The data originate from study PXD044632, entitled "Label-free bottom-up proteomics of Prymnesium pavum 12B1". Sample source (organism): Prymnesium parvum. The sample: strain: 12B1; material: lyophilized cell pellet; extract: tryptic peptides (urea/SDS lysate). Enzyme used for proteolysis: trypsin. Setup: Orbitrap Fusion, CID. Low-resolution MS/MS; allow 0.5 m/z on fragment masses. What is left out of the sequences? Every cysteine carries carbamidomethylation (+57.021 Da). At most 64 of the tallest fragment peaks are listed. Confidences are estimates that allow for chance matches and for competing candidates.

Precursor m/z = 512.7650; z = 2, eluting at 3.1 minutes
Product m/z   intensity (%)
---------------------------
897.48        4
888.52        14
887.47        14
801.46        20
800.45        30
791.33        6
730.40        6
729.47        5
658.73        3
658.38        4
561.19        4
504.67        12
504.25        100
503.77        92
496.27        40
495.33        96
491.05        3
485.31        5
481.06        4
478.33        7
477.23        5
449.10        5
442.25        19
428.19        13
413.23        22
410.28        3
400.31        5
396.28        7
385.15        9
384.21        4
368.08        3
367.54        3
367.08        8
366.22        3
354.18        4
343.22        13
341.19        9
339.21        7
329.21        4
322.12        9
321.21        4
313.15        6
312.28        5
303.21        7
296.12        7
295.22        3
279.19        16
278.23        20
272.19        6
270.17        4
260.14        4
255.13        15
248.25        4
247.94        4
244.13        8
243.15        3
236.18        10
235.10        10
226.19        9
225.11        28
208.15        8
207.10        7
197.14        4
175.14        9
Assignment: HSAAGNAQLR 95%
Modified residues: none
Elemental formula: C41H69N17O14
Explained intensity: 30%
Backbone bonds with an ion: 5 of 9
Neutral mass: 1023.515 Da
Residues the ladder does not order: G5-L9
Interpreted peaks: y_1 (175.14), y_6 (658.38), y_7 (729.47), y_8 (800.45), y_9 (887.47), b_2 (225.11), b_3 (296.12), b_4 (367.08), y_2-18 (270.17), b_2-18 (207.10), b_3-18 (278.23), a_2 (197.14), a_4 (339.21), p-18^2 (504.25)